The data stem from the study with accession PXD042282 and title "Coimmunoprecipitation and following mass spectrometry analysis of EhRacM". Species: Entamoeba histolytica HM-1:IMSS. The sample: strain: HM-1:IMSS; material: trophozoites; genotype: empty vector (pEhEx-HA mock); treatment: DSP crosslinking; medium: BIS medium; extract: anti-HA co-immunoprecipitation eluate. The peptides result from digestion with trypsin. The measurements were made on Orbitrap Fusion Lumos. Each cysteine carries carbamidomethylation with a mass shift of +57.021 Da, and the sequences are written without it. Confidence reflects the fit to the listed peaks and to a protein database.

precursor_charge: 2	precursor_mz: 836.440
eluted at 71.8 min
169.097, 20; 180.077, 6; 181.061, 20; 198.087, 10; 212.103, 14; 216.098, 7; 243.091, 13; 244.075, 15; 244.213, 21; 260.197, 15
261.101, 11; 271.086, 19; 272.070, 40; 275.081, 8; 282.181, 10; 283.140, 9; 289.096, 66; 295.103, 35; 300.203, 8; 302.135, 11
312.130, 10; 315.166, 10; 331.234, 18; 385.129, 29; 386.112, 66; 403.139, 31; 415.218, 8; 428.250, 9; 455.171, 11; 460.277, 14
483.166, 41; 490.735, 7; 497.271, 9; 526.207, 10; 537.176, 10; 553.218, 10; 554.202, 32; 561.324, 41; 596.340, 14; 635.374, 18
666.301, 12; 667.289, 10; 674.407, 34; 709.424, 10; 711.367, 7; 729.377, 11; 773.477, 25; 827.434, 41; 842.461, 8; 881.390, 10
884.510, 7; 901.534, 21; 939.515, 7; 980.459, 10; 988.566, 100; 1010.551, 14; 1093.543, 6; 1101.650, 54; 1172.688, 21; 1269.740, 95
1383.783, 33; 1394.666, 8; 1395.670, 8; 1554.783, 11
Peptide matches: {"QCNPALSQVITEAIK": "very strong"}
Molecular formula: C71H122N20O24S
Intensity explained: 82%
Cleavages seen: 12 of 14
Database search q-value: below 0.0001
Protein match: Alpha-1,4 glucan phosphorylase (EHI_138380, C4M3I0)
Position in protein: 520-534
Taxon: Entamoeba histolytica
Annotation:
169.10	int. PA
198.09	int. SQ-H2O
212.10	int. NP
216.10	int. SQ
260.20	y(2)
261.10	a(2)
271.09	b(2)-H2O
272.07	b(2)-NH3
275.08	int. CN
282.18	int. PAL
283.14	int. NPA
289.10	b(2)
302.14	int. TEA
315.17	int. SQV
331.23	y(3)
385.13	b(3)-H2O
386.11	b(3)-NH3
403.14	b(3)
415.22	int. ITEA
428.25	int. LSQV
460.28	y(4)
483.17	b(4)-NH3
497.27	int. PALSQ
553.22	b(5)-H2O
554.20	b(5)-NH3
561.32	y(5)
596.34	int. PALSQV
635.37	y(12)^2
666.30	b(6)-H2O
667.29	b(6)-NH3
674.41	y(6)
773.48	y(7)
827.43	p-H2O^2
881.39	b(8)-H2O
884.51	y(8)-NH3
901.53	y(8)
980.46	b(9)-H2O
988.57	y(9)
1093.54	b(10)-H2O
1101.65	y(10)
1172.69	y(11)
1269.74	y(12)
1383.78	y(13)
1394.67	b(13)-H2O
1395.67	b(13)-H2O+i